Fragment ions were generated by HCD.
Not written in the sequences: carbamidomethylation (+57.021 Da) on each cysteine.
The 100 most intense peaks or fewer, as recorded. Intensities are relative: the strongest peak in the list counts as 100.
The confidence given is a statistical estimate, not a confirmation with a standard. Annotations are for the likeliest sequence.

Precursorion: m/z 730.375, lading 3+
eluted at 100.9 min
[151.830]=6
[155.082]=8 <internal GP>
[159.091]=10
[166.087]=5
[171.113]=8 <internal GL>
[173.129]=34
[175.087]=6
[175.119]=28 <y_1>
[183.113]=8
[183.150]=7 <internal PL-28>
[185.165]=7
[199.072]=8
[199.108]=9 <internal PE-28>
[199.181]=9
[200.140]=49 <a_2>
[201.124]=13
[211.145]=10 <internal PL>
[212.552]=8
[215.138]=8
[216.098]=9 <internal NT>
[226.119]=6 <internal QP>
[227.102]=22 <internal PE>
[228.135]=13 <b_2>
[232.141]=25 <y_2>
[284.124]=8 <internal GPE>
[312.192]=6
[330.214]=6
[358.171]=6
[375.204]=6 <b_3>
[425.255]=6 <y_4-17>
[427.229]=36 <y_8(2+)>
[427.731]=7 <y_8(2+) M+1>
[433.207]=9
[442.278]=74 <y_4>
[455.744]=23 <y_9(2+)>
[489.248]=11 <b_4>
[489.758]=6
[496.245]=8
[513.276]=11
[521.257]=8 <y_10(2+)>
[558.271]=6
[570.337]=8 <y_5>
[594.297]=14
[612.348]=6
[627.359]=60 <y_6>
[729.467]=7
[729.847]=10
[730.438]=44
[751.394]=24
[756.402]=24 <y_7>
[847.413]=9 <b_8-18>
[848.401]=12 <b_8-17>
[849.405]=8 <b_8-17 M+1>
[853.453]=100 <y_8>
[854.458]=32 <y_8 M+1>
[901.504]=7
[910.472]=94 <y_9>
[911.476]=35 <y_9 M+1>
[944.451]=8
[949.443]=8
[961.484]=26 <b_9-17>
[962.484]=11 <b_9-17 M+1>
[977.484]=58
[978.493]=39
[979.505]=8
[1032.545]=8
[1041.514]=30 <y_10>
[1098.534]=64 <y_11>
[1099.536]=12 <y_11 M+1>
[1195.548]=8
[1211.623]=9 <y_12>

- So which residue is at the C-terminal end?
  That is arginine (R).

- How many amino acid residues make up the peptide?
  21 amino acid residues.

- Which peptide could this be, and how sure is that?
  NLFNTAFGLLGMGPEGQPLGR
Estimated confidence: 0.99

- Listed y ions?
  y1, y2, y4, y5, y6, y7, y8, y9, y10, y11 and y12.

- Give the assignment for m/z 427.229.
  The ion observed at m/z 427.229 is y_8(2+). It represents the last 8 residues (PEGQPLGR), charge 2+.

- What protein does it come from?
  Major vault protein (MVP, Q14764), residues 840 to 860.

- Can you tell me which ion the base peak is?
  The peak at m/z 853.453 is assigned to y_8, which represents the last 8 residues (PEGQPLGR), charge 1+.